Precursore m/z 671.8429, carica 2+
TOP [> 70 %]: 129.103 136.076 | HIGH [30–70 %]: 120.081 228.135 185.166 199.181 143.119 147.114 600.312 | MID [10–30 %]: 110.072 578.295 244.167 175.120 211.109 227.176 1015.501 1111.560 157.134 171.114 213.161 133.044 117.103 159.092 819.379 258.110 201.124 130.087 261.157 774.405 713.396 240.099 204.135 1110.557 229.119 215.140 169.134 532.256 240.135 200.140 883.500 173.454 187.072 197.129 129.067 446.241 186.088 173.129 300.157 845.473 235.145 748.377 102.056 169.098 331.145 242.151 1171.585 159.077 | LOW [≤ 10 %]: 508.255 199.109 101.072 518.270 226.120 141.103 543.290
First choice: GEIC(cam)GLLGPNGAGK
Conf.: 0.90
Mods: carbamidomethylation on C4
Formula: C56H95N17O19S
Calculated mass: 1341.6711 Da
Mass error: +0.1 ppm
Measured neutral mass: 1341.671 Da
Order not shown by the fragments: G1-E2, G5-L6, N10-A12
Labelled peaks: 102.06: imm. E, 129.10: y1-H2O, 130.09: y1-NH3, 133.04: imm. C(cam), 147.11: y1, 159.08: a2, 187.07: b2, 204.14: y2, 300.16: b3, 446.24: y5, 543.29: y6, 600.31: y7, 713.40: y8, 883.50: y10

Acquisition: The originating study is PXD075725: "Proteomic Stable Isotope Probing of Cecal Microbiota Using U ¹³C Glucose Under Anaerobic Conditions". Experimental condition: organism: mouse cecal microbiota; treatment: 100% U-13C glucose labelling; medium: deoxygenated M9 medium with 0.3 g/L sodium thioglycolate; setting: anaerobic incubation. Protease used: trypsin. Acquired on Orbitrap Fusion Lumos with HCD.